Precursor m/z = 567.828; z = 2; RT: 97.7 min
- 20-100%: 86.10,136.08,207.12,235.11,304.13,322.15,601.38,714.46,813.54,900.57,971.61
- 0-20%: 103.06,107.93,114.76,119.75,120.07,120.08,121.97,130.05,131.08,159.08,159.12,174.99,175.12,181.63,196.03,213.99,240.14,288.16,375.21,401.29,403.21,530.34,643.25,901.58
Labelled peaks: y1 +R 175.12; y4 +EIL 530.34; y5 +A 601.38; y6 +I 714.46; y7 +V 813.54; y8 +S 900.57; y9 +A 971.61; b2 +YA 235.11; b3 +S 322.15; b3-H2O 304.13; b4-H2O 403.21; a2 207.12; AS-CO internal 131.08; AS internal 159.08; imm L/I 86.10; imm Y 136.08
Sequence: YASVIAEILR
Posterior probability: 0.99
Other contenders: nothing close
Modified residues: none
Bond coverage: 7 of 9
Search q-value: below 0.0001
Observed mass: 1133.641 Da
Order not fixed by the main ion series: E7-L9

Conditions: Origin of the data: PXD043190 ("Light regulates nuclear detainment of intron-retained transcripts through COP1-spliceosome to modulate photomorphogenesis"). Taxon: Arabidopsis thaliana. Conditions of this sample: genotype: DCS2 overexpression (YFP tag); treatment: immunoprecipitation bait DCS2 (YFP tag). For digestion, trypsin was used. These are HCD spectra acquired on Orbitrap Fusion.